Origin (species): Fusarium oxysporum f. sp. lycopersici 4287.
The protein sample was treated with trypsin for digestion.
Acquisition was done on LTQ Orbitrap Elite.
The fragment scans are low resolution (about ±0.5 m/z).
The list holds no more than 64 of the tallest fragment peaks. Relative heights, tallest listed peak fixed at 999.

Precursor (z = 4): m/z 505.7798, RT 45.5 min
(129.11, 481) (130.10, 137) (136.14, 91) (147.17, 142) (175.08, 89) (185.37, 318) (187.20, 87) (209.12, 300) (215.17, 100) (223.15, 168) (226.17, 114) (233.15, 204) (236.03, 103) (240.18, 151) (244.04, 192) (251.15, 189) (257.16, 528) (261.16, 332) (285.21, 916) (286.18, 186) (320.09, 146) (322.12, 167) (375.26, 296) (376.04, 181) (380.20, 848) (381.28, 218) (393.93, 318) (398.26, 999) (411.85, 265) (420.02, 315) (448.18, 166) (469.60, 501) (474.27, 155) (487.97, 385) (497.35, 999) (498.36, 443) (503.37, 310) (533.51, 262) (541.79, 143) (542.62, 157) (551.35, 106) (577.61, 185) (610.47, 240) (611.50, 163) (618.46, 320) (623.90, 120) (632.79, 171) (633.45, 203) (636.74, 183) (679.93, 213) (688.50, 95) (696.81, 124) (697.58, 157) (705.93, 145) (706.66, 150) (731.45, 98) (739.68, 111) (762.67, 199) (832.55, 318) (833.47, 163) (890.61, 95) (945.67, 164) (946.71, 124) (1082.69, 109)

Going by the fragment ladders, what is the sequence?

Converting the precursor at m/z 505.7798 (4+) to neutral mass gives 2019.090 Da.

y ladder, read from the C-terminal end, beginning with water plus a proton (19.018):
y1 147.17: +128.15 = K/Q
y2 261.16: +113.99 = N
y3 375.26: +114.10 = N
y4 503.37: +128.11 = K/Q
y5 618.46: +115.09 = D
y6 731.45: +112.99 = L/I
y7 832.55: +101.10 = T
y8 945.67: +113.12 = L/I
y9 1082.69: +137.02 = H
From the final y ion to the full peptide (MH+): 937.41 = an unresolved gap

b ladder as read from the N-terminus, with a proton (1.007) as the base:
b2 285.21: +284.20 = a gap that may be F + H, or H + M(+15.99), or K/Q + R (this step gives no order)
b3 398.26: +113.05 = L/I
b4 497.35: +99.09 = V
b5 610.47: +113.12 = L/I

Joining the ladders at b 610.47 and y 1082.69: 327.94 = an unresolved gap

These singly charged ions give only part of the sequence: <284.20>LVL<327.94>HLTLD(K/Q)NN(K/Q). L stands for leucine or isoleucine, which have the same mass.

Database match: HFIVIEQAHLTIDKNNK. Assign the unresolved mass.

284.20 Da is HF, whose residues add up to 284.127.
327.94 Da is EQA, whose residues add up to 328.138.
Total: 2019.090 Da calculated, 2019.090 Da from the precursor.

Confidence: 99%
Peak assignments: 147.17: y1; 261.16: y2; 375.26: y3; 503.37: y4; 618.46: y5; 731.45: y6; 832.55: y7; 945.67: y8; 1082.69: y9; 577.61: y10^2+; 705.93: y12^2+; 762.67: y13^2+; 285.21: b2; 398.26: b3; 497.35: b4; 610.47: b5; 469.60: b8^2+; 129.11: y1-H2O; 257.16: a2; 541.79: y9^2+ or y14^3+; 498.36: b4 13C; 833.47: y7 13C; 946.71: y8 13C